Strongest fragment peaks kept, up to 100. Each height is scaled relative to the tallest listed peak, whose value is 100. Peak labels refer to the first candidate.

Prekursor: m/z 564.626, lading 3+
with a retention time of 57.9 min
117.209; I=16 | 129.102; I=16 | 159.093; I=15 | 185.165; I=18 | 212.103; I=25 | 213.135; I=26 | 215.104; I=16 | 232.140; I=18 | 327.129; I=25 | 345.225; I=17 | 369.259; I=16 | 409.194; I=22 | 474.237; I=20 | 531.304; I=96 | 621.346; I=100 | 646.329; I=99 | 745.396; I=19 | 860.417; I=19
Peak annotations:
imm. W	159.09
a2	185.17
int. PN	212.10
int. DV	215.10
y2	232.14
int. DPN	327.13
y3	345.23
b3	369.26
int. RHD	409.19
b8 2+	474.24
y4	531.30
b5	621.35
y5	646.33
y6	745.40
y7	860.42
Candidates, best first:
1. VLRHDPNDVDWLGR | 0.99
Molecular formula: C74H114N24O22
Calculated monoisotopic mass: 1690.8540 Da
Share of listed intensity explained: 90%
Bond coverage: 8 of 13
Measured neutral mass: 1690.856 Da
Stretches of unproven order: V1-R3, H4-D5, P6-N7, G13-R14

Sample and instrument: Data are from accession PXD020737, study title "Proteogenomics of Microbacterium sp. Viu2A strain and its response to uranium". The sample comes from Microbacterium sp. For digestion, trypsin was used. MS instrument: Q Exactive HF.